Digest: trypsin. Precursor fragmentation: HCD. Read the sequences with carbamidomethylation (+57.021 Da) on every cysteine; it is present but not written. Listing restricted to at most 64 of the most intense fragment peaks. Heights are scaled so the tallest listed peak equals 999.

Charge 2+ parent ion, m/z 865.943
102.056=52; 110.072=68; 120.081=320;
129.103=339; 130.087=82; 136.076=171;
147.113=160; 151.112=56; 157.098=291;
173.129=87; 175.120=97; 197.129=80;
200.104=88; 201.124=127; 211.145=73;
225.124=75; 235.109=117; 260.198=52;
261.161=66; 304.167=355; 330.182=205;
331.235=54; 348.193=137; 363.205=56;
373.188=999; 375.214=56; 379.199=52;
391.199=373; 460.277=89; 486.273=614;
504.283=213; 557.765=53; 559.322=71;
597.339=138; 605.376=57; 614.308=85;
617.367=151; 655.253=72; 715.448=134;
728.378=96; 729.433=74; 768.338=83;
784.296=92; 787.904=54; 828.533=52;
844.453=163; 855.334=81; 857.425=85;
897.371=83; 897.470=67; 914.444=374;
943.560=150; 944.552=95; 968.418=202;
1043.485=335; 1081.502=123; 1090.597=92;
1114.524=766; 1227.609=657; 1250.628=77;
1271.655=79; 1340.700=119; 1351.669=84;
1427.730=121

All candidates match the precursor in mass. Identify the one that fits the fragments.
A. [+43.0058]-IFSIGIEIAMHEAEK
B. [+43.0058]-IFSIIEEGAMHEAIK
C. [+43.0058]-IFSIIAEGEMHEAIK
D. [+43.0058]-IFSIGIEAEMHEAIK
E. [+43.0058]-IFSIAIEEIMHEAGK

C, namely [+43.0058]-IFSIIAEGEMHEAIK. Number of matched b and y ions: 11 for A, 18 for B, 21 for C, 16 for D and 12 for E.

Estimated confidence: 0.99
Assignments: 373.19 = b3-H2O, 1114.52 = y10, 1227.61 = y11, 486.27 = b4-H2O, 914.44 = y8, 391.20 = b3, 304.17 = b2, 129.10 = a1, 1043.49 = y9, 120.08 = imm(F), 157.10 = b1, 504.28 = b4, 330.18 = int(FSI-H2O), 147.11 = y1, 617.37 = b5, 597.34 = y5, 348.19 = int(FSI), 201.12 = int(SI), 1427.73 = y13, 1340.70 = y12, 235.11 = int(FS), 728.38 = y6, 460.28 = y4, 173.13 = int(SI-CO), 857.43 = y7, 614.31 = y11++, 130.09 = y1-NH3, 110.07 = imm(H), 363.21 = a3, 331.24 = y3, 787.90 = y14++, 557.77 = y10++, 260.20 = y2, 102.06 = imm(E)